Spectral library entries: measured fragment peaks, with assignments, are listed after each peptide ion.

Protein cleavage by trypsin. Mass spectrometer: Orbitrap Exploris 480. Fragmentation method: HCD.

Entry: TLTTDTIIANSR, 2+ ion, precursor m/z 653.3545
187.144	999 a2
1091.569	812 y10
799.420	714
798.418	674
215.139	482 b2
560.315	448 y5
990.521	430 y9
889.473	377 y8
774.446	331 y7
797.416	295
136.076	280
407.156	261
447.231	248 y4
278.113	241
673.401	208 y6
1027.533	121 b10-17
586.339	92
316.187	90 b3
898.489	88
528.279	85
120.081	81
585.335	80
185.092	71 internal TT-18
644.352	71 prec-18(2+)
182.045	68
376.194	67 y3
897.488	65
261.087	64
1073.560	63 y10-18
514.247	63 b5-18
262.150	63 y2
591.281	62
203.103	59 internal TT
244.093	58
318.130	57 internal TTD
1026.532	57
399.222	57 b4-18
390.129	52
298.176	49 b3-18
300.117	48 internal TTD-18
233.092	47
1055.547	45
635.346	44
129.102	43
101.071	42
400.215	41
532.257	40 b5
419.178	40 internal TTDT
272.170	40
401.166	40
175.120	38 y1
1042.460	38
461.203	37
343.161	37
263.069	37
615.299	36 b6-18
189.087	35 internal TD-28
537.283	35 y10-18(2+)
121.287	34
399.712	34
972.509	33 y9-18
175.106	32 internal TT-28
978.471	32
597.291	31
496.241	31
515.263	31
171.076	28
161.092	28
527.281	28
130.086	28
633.308	28 b6
871.465	28 y8-18
728.385	28 b7-18
507.227	27
250.119	27
478.230	27
143.118	26
896.486	26
217.081	25 internal TD
1141.579	24
701.365	23
1047.541	23
627.339	23
841.375	23
969.440	22
710.373	22
102.055	22
506.218	21
490.200	21
590.333	20
854.417	20
1063.453	20
385.259	20
489.197	19
157.096	19
691.351	19
431.216	19 internal LTTD
593.828	19 y11-18(2+)
110.060	19
270.181	18
Confidence in the match: 99%